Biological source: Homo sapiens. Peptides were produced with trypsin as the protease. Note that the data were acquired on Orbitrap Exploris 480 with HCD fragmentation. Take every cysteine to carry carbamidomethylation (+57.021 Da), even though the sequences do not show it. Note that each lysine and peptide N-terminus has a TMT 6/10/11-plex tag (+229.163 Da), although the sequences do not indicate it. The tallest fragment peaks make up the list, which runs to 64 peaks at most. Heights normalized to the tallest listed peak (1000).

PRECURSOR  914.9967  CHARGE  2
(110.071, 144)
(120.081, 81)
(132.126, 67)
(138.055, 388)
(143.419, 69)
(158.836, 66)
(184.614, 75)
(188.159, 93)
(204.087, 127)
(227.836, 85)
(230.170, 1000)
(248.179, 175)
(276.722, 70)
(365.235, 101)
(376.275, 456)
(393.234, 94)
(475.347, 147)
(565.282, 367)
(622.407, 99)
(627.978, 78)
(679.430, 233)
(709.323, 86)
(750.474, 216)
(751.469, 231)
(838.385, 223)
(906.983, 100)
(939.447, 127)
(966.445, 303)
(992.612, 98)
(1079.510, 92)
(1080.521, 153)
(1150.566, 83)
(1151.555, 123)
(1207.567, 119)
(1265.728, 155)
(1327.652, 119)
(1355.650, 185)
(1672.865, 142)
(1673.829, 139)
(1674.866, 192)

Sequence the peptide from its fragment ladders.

The neutral mass of the precursor (m/z 914.9967, 2+) is 1827.979 Da.

The y ions, taken from the C-terminus, build up from water plus a proton (19.018):
y1 376.275: +357.257 = K(+229.16)
y2 475.347: +99.072 = V
y3 622.407: +147.060 = F
y4 679.430: +57.023 = G
y5 750.474: +71.044 = A
Last y ion to MH+: 1078.51 = a gap (residues unknown)

The b-ion series, read from the N-terminus, with a start of 1.007 (one proton):
b1 393.234: +392.227 = Y with the terminal +229.16
b3 565.282: +172.048 = a gap that may be D + G (this step gives no order)
b5 709.323: +144.041 = a gap that may be G + S (this step gives no order)
b6 838.385: +129.062 = E
b7 966.445: +128.060 = Q
b8 1079.510: +113.065 = L/I
b9 1150.566: +71.056 = A

What the steps support is Y(172.048 Da)(144.041 Da)EQLAGFVK; they leave the rest open. Mass does not tell L from I, so L stands for either.

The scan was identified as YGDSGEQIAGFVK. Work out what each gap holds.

172.048: GD, 172.048 by calculation
144.041: SG, 144.053 by calculation
Its calculated mass is 1827.977 Da, and the precursor gives 1827.979.

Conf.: high, 99%
Ions assigned:
intact tag	230.17
y1	376.28
b3	565.28
b7	966.45
y4	679.43
b6	838.39
y5	750.47
y2	475.35
b10	1207.57
a1	365.24
y3	622.41
b1	393.23
b8	1079.51
b5	709.32
b9	1150.57
imm(F)	120.08